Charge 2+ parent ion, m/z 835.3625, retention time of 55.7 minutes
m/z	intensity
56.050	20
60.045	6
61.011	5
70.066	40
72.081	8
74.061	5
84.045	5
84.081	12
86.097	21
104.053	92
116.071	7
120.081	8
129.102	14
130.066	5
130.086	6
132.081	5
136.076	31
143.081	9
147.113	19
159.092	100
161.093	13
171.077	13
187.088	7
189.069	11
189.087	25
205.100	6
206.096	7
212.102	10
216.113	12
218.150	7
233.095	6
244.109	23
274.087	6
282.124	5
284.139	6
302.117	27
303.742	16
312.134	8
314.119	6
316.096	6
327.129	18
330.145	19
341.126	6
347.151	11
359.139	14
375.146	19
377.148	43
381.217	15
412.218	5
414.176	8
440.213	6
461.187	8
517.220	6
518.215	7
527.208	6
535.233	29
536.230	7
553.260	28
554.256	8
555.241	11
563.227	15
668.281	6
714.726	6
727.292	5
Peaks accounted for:
60.045  a1+
70.066  imm P
74.061  imm T
84.081  imm K-NH3
86.097  imm L/I
104.053  imm M
129.102  y1-H2O+
130.086  y1-NH3+
136.076  imm Y
147.113  y1+
159.092  imm W
161.093  a2+
171.077  b2-H2O+
189.069  internal-MG
189.087  b2+
205.100  internal-TM-CO
212.102  internal-PN
216.113  internal-GW-CO
218.150  y2+
233.095  internal-TM
244.109  internal-GW
284.139  internal-WP
302.117  b3-H2O+
327.129  internal-PND
359.139  b4-H2O+
375.146  internal-MGW
377.148  b4+
381.217  y3+
440.213  internal-PNDL
535.233  a5+
536.230  y5-NH3+
553.260  y5+
554.256  y10++
555.241  internal-PNDLD
563.227  b5+
668.281  y6+
Candidate: STMGWPNDLDGDYAK
Match probability: 99%
Other candidates: none
PTMs: none | Mass error: +0.9 ppm | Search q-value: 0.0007 | Source protein: Valine--tRNA ligase (valS, A0A3F3GZL7) | Stretches of unproven order: S1-T2, M3-G4, P6-L9, G11-D12

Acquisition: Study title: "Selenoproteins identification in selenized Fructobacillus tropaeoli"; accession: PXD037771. The sample derives from Fructobacillus tropaeoli. The sample: strain: CRL 2034; material: cell-free extract; medium: MRSf; time: 24 h growth; extract: size-exclusion chromatography selenium peak fraction, trypsin digest. Cleavage enzyme: trypsin. Run on Q Exactive HF, fragmented with HCD.